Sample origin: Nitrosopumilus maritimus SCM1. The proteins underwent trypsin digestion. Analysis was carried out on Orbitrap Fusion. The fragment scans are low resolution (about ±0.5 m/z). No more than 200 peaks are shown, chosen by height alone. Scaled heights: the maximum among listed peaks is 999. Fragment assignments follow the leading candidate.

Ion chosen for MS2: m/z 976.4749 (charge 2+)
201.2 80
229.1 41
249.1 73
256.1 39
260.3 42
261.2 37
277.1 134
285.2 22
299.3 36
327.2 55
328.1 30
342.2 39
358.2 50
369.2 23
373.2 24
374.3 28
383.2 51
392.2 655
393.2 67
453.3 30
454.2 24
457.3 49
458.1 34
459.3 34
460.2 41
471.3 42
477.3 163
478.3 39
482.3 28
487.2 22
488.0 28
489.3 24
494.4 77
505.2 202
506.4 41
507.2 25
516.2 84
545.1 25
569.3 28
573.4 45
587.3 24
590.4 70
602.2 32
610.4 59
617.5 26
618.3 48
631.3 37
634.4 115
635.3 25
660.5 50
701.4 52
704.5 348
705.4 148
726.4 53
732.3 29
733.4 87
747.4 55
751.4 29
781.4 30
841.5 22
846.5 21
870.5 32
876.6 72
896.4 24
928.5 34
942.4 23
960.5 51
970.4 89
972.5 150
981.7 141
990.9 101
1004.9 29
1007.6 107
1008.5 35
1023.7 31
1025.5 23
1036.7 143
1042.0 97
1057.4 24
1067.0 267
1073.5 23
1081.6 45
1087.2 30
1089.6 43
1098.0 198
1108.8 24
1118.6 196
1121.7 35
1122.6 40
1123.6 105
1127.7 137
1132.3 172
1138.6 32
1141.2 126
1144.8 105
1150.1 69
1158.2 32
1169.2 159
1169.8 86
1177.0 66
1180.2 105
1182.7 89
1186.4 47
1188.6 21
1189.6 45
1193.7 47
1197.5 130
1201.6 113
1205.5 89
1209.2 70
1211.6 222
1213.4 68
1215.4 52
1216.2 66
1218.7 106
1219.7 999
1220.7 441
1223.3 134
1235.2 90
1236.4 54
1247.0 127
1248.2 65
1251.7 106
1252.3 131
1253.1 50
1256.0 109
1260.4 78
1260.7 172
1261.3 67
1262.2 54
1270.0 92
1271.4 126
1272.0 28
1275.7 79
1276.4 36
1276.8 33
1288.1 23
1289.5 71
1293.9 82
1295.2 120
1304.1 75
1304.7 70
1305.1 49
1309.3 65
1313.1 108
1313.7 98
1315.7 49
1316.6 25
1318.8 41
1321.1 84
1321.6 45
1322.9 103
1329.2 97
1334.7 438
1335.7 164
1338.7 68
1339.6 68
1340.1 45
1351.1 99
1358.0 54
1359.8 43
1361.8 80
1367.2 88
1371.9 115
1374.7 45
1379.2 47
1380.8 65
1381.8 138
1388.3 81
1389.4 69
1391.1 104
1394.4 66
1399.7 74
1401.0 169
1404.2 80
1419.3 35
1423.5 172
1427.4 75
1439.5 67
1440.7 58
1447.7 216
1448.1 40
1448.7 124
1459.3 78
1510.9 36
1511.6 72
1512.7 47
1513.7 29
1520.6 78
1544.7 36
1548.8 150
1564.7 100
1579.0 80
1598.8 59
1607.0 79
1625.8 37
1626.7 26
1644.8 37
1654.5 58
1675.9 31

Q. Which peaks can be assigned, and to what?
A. y11 = 1219.7, b3 = 392.2, y11 isotope = 1220.7, y12 = 1334.7, y6 = 704.5, y13 = 1447.7, b4 = 505.2, y12 isotope = 1335.7, a4 or y4-NH3 = 477.3, y6 isotope = 705.4, b2 = 277.1, y11-H2O = 1201.6, y9 = 1007.6, b6 = 733.4, y4 = 494.4, a2 = 249.1, b3 isotope = 393.2, b13-H2O = 1440.7, b5 = 618.3, y2 = 260.3, b4 isotope = 506.4, y10 = 1122.6, y9 isotope = 1008.5, y15 = 1675.9, b4-H2O = 487.2

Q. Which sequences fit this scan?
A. {"FEDILDPDMGDPISFIK": "99%"}

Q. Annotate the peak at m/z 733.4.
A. The ion observed at m/z 733.4 is b6. It represents the first 6 residues (FEDILD), charge 1+.

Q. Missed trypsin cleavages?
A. Missed cleavages: none.